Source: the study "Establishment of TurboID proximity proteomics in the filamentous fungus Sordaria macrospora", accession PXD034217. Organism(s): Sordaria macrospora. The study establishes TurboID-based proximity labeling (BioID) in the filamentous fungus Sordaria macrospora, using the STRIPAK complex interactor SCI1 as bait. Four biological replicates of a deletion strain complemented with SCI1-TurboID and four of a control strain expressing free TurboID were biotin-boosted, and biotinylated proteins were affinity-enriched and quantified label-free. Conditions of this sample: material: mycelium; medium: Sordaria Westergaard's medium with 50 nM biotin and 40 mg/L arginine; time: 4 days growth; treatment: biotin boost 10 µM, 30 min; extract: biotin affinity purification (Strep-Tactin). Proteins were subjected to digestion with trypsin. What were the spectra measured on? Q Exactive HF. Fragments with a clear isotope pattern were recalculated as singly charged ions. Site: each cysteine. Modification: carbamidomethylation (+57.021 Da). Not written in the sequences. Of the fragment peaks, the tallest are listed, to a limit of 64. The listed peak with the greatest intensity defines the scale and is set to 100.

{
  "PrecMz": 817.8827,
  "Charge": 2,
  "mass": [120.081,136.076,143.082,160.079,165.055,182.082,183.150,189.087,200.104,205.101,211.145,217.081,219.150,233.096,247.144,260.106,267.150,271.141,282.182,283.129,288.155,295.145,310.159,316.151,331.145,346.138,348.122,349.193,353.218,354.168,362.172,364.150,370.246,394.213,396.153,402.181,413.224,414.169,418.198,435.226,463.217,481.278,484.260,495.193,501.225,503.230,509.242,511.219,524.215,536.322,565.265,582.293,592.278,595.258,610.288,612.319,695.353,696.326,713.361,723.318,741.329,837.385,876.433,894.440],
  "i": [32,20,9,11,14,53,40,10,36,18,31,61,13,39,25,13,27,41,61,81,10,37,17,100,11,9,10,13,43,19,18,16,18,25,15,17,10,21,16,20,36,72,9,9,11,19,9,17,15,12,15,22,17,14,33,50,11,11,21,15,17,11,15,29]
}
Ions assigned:
  182.08 y1
  283.13 y2
  414.17 y3
  894.44 y8
  217.08 b2
  316.15 b3
  463.22 b4
  610.29 b5
  741.33 b6
  524.22 y4-H2O
  595.26 y5-H2O
  876.43 y8-H2O
  592.28 b5-H2O
  723.32 b6-H2O
  189.09 a2
  288.16 a3
  435.23 a4
  582.29 a5
  271.14 internal-AAQ
  282.18 internal-PIA
  331.15 internal-AQM
  353.22 internal-PIAA
  362.17 internal-DVF
  394.21 internal-VFF
  402.18 internal-AAQM
  413.22 internal-MPIA
  481.28 internal-PIAAQ
  509.24 internal-DVFF
  612.32 internal-PIAAQM
  120.08 imm F
  136.08 imm Y
Best hit: TDVFFMPIAAQMTY 0.99
Elemental formula: C76H111N15O21S2; Precursor error: -0.7 ppm; Intensity explained: 62%; Cleavages seen: 8 of 13; Protein: Elongation factor 1-alpha (SMACR_03426, A0A8S8ZCE2); Location: 481-494; Species: Sordaria macrospora; Observed mass: 1633.751 Da; Cleavage: one end was not made by the enzyme; Order not shown by the fragments: T1-D2, P7-Q11